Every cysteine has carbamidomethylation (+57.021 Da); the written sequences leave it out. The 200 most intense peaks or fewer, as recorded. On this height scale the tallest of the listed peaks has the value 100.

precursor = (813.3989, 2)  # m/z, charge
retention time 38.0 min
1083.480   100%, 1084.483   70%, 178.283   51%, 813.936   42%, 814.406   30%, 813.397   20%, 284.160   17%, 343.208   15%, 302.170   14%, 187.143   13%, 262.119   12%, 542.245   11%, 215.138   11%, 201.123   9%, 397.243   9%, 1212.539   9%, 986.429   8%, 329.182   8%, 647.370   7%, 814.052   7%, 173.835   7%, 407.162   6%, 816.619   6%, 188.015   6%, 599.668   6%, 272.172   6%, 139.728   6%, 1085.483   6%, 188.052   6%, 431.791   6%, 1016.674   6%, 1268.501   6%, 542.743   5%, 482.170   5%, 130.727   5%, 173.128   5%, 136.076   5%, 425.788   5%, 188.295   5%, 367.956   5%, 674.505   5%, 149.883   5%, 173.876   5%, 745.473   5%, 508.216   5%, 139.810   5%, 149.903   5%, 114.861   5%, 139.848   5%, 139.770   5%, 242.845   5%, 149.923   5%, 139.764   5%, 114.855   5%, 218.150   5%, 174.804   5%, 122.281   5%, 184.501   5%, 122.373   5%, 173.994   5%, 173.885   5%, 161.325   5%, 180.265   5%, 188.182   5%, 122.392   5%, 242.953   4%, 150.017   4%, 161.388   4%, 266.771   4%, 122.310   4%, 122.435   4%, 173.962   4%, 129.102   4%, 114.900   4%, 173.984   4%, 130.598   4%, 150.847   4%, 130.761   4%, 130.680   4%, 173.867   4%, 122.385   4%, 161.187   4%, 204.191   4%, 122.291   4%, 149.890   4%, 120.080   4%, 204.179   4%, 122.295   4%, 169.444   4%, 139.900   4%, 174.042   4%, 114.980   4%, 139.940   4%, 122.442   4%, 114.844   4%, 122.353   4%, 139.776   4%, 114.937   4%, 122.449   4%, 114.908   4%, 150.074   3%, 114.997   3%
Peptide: TLSLQPGGGGGGGEDAPR
Reliability: 0.90
Modified residues: none
Molecular formula: C66H108N22O26
Error: +1.7 ppm
Share of listed intensity explained: 37%
Backbone bonds with an ion: 6 of 17
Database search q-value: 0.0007
Protein's organism: Homo sapiens
Marked peaks: a2 at 187.14, b2 at 215.14, y2 at 272.17, b3-H2O at 284.16, b3 at 302.17, internal-SLQ at 329.18, y3 at 343.21, b4-H2O at 397.24, y13++ at 542.25, y13++ 13C at 542.74, prec++ at 813.40, y12 at 986.43, y13 at 1083.48, y13 13C at 1084.48, y13 13C2 at 1085.48

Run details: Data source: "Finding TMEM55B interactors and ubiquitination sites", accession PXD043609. The sample was obtained from Homo sapiens. Sample conditions: strain: U2OS; material: cells; genotype: overexpression of TMEM55B-GFP; extract: GFP immunoprecipitation, gel bands. Digestion of the proteins employed trypsin. Peptides were fragmented with HCD and the spectra were recorded on Orbitrap Fusion Lumos.